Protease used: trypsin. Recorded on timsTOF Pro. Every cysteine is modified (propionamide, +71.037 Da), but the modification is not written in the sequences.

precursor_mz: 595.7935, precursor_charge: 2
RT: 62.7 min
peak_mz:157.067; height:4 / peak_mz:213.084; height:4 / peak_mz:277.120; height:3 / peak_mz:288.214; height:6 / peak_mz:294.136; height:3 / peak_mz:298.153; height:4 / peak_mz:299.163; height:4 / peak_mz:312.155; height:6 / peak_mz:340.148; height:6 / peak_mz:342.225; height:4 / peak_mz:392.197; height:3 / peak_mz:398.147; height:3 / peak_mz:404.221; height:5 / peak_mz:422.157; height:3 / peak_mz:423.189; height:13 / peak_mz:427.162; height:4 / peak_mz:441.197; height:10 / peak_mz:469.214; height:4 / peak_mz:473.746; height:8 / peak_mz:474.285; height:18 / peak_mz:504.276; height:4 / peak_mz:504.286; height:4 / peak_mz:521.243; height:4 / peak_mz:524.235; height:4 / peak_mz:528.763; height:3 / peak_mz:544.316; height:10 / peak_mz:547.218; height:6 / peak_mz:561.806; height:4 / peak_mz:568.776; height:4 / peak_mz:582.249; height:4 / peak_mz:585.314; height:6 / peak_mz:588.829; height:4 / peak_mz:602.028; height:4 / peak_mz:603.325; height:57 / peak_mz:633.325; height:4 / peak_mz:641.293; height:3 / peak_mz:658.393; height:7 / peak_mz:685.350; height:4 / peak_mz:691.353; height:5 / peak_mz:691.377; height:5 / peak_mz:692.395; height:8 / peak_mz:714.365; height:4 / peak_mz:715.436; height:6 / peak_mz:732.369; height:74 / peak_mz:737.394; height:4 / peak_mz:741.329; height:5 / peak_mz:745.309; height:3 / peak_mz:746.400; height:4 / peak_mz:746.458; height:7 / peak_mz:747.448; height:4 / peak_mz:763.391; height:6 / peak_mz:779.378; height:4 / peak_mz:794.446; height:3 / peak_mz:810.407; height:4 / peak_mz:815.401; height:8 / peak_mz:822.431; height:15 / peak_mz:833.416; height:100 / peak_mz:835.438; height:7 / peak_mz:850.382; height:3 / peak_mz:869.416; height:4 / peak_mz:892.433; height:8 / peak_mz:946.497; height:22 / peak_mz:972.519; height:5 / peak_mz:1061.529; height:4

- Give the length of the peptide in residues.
  9 residues.

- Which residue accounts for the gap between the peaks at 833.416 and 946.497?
  Observed 113.081, residue mass 113.084, matched to leucine or isoleucine (L/I).

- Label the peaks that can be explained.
  - 474.285: y(3) +WLR
- 603.325: y(4) +E
- 732.369: y(5) +E
- 833.416: y(6) +T
- 946.497: y(7) +L
- 1061.529: y(8) +D
- 585.314: y(4)-18
- 714.365: y(5)-18
- 815.401: y(6)-18
- 340.148: b(3)-18
- 441.197: b(4)-18

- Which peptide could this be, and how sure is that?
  {"EDLTEEWLR": "secure, 99%"}